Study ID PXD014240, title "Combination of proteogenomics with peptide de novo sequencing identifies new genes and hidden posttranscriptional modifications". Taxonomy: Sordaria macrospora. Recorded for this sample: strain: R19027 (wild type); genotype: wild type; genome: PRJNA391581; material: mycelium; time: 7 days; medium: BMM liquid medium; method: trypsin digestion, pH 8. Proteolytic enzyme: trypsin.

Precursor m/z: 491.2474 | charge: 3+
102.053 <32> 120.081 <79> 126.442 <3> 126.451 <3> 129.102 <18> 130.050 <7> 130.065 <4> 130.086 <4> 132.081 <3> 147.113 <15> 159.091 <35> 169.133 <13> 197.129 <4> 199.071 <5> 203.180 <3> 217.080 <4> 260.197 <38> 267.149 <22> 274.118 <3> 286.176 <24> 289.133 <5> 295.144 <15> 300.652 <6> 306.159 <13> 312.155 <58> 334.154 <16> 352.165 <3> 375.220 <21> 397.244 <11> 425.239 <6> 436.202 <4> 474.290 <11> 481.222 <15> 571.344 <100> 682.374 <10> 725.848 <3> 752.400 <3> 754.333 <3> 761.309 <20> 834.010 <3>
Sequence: FFWFGSEPVDLK (confidence 99%)
Molecular formula: C74H98N14O18; Monoisotopic mass: 1470.7184 Da; Mass error: +1.4 ppm; Share of listed intensity explained: 82%; Bond coverage: 7 of 11; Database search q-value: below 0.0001; Source protein: PH domain-containing protein (SMACR_00211, A0A8S9A1B3); Location: 103-114; Taxon: Sordaria macrospora; Order not fixed by the main ion series: F4-E7
Marked peaks: 147.11 (y(1)), 260.20 (y(2)), 375.22 (y(3)), 474.29 (y(4)), 571.34 (y(5)), 286.18 (y(5)(2+)), 295.14 (b(2)), 481.22 (b(3)), 129.10 (y(1)-18), 130.09 (y(1)-17), 682.37 (y(6)-18), 754.33 (b(6)-18), 267.15 (a(2)), 169.13 (int PV-28), 197.13 (int PV), 199.07 (int SE-18), 217.08 (int SE), 306.16 (int FW-28), 312.16 (int PVD), 334.15 (int FW), 425.24 (int PVDL), 120.08 (imm F), 159.09 (imm W)